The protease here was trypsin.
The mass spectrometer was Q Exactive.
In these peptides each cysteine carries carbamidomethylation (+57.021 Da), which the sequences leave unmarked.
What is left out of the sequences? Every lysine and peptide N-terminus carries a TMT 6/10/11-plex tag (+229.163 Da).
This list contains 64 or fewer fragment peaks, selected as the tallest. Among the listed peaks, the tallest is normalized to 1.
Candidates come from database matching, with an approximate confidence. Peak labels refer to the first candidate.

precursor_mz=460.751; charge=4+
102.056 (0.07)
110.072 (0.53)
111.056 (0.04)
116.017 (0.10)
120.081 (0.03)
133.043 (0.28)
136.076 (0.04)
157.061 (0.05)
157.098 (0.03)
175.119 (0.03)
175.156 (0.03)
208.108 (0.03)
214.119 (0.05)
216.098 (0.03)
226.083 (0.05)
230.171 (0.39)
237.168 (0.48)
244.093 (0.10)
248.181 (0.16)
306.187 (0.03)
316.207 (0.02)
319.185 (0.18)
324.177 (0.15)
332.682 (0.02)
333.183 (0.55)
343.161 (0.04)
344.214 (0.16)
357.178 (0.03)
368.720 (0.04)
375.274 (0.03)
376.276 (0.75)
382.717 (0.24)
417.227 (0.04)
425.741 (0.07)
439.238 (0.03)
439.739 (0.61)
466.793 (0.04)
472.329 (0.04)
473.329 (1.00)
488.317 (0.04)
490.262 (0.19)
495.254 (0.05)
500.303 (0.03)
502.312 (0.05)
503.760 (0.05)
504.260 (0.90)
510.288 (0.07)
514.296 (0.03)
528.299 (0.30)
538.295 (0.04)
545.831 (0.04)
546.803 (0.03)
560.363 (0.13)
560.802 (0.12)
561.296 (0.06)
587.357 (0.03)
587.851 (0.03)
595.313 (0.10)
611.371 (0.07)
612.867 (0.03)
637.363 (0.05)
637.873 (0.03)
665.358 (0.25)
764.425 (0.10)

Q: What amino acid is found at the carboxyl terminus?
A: K = lysine.

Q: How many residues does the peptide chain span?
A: Residue count: 12.

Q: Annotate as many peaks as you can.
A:
- 376.276: y1
- 473.329: y2
- 237.168: y2 2+
- 560.363: y3
- 344.214: b1
- 528.299: b3
- 665.358: b4
- 333.183: b4 2+
- 764.425: b5
- 382.717: b5 2+
- 439.739: b6 2+
- 504.260: b7 2+
- 560.802: b8 2+
- 510.288: b3-H2O
- 324.177: b4-H2O 2+
- 495.254: b7-H2O 2+
- 500.303: a3
- 637.363: a4
- 214.119: int. VN
- 216.098: int. NE-CO
- 226.083: int. NE-H2O
- 244.093: int. NE
- 343.161: int. VNE
- 357.178: int. NEL
- 102.056: imm(E)
- 110.072: imm(H)
- 133.043: imm(C(cam))
- 230.171: cleaved tag

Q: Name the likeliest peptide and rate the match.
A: NPSHVNELCSPK
Confidence in the match: 0.99